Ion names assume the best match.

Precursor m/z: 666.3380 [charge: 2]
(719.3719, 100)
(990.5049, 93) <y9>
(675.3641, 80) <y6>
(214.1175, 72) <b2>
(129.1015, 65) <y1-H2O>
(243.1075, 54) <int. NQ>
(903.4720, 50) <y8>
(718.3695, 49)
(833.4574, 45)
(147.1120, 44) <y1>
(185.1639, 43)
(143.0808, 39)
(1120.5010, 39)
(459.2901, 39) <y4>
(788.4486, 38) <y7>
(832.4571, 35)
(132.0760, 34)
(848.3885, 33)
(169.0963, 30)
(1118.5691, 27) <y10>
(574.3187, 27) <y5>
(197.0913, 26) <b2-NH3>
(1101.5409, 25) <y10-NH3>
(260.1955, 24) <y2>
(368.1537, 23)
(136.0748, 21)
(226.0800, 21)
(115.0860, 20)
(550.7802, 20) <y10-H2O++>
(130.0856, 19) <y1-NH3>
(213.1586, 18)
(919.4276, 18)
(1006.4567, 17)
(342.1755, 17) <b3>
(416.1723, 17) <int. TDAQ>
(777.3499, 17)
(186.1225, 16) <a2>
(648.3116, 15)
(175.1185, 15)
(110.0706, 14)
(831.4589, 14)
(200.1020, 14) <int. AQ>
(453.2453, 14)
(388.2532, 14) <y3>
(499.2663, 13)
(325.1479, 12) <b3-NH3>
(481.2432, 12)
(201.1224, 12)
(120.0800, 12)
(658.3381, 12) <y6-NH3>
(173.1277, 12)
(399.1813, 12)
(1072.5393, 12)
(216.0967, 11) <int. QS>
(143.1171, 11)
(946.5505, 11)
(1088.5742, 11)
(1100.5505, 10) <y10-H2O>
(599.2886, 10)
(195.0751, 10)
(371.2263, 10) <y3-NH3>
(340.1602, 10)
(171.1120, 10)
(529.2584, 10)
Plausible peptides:
* VNQSDITDAQIK [high, 90%]
Mods: none
Molecular formula: C55H94N16O22
Calculated monoisotopic mass: 1330.6729 Da
Precursor error: -8.6 ppm
Intensity explained: 50%
Bond coverage: 10 of 11
Measured neutral mass: 1330.661 Da
Stretches of unproven order: V1-N2

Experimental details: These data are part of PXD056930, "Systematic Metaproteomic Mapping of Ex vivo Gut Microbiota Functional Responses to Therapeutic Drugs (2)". Experimental condition: organism: human gut metagenome; material: feces (ex vivo cultured gut microbiota). enzyme=trypsin. Fragmentation was carried out by HCD, with Orbitrap Exploris 480 as the instrument.